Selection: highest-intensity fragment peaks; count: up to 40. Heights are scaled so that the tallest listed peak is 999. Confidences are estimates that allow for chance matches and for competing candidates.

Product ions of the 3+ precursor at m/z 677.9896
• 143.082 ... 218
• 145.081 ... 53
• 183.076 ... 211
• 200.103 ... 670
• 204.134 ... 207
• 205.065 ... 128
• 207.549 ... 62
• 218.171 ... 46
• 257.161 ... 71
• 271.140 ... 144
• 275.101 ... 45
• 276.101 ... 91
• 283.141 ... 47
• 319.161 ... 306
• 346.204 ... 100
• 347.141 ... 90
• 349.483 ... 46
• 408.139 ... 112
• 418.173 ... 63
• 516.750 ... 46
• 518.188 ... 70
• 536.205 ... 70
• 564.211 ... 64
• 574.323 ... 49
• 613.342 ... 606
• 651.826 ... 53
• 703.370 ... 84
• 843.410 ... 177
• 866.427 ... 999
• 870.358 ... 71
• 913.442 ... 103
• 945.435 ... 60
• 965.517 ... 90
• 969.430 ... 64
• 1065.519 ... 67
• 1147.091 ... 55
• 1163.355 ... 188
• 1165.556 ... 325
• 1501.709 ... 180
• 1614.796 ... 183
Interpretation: AAGM(ox)ALAQHPVVNASC(triox)KDGK
Assignment confidence: fairly high
Mods: oxidation on M4 and trioxidation on C16 | Monoisotopic mass: 2030.9514 Da | Intensity explained: 47% | Cleavages seen: 10 of 19 | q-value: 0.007 | Precursor neutral mass: 2030.947 Da
Fragment annotation: 204.134 y2; 319.161 y3; 870.358 y8; 969.430 y9; 1165.556 y11; 1501.709 y14; 1614.796 y15; 843.410 y16++; 945.435 y18++; 143.082 b2; 200.103 b3; 347.141 b4; 418.173 b5; 913.442 y18-CH4SO++; 283.141 b4-CH4SO; 205.065 internal GM(ox); 276.101 internal AGM(ox)

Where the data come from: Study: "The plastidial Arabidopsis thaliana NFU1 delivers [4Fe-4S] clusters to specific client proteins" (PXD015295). Derived from Arabidopsis thaliana. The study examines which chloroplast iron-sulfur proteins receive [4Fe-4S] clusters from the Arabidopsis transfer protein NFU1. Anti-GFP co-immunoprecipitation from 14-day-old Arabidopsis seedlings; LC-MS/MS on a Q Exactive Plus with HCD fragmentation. The sample: material: seedlings; time: 14 days; extract: anti-GFP co-immunoprecipitate. Digestion protease: trypsin. Fragment peaks have been charge-reduced to 1+ wherever their charge could be determined.